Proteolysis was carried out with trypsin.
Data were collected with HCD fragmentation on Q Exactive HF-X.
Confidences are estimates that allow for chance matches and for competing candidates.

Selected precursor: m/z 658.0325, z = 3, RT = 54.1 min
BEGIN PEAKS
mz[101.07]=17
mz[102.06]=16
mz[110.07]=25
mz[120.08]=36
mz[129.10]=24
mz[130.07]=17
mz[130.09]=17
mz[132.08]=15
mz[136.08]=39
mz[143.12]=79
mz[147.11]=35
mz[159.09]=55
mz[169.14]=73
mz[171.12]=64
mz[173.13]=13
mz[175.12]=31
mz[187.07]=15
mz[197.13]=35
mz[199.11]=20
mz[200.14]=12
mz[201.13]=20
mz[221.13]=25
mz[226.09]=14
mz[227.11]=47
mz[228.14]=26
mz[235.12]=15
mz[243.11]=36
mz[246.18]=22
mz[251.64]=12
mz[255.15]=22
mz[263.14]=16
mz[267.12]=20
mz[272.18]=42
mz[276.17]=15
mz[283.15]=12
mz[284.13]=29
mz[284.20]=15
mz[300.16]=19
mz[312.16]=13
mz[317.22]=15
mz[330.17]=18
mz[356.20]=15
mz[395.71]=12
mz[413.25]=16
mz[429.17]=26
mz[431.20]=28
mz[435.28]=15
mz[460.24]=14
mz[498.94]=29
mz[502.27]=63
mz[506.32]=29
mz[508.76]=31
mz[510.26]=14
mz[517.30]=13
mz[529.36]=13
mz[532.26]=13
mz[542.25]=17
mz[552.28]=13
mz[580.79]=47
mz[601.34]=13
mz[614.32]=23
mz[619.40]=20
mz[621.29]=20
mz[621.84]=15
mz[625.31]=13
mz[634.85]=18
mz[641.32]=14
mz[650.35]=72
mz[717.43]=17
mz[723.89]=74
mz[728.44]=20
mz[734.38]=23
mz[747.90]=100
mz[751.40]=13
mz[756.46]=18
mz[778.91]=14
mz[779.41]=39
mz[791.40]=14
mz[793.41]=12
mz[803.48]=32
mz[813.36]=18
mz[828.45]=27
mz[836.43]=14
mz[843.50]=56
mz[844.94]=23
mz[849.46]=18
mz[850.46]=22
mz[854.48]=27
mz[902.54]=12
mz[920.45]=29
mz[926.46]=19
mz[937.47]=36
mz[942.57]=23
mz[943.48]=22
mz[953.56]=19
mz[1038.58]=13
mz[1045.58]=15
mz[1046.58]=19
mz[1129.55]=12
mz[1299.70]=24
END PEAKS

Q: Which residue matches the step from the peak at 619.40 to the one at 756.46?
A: A difference of 137.06 is observed; it matches histidine (H), residue mass 137.06.

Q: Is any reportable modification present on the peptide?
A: No modifications to list.

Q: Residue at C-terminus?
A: R, arginine.

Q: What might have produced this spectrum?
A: AVINQFGGNEVSHLAFLR 90%

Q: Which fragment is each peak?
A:
mz,ion
101.07,imm Q
102.06,imm E
110.07,imm H
120.08,imm F
143.12,a2
171.12,b2
175.12,y1
284.20,b3
356.20,internal INQ
413.25,y7-H2O^2
435.28,y3
506.32,y4
619.40,y5
621.84,y11^2
650.35,y12^2
723.89,y13^2
756.46,y6
778.91,y14-H2O^2
779.41,y14-NH3^2
836.43,y15-NH3^2
843.50,y7
844.94,y15^2
942.57,y8
1299.70,y12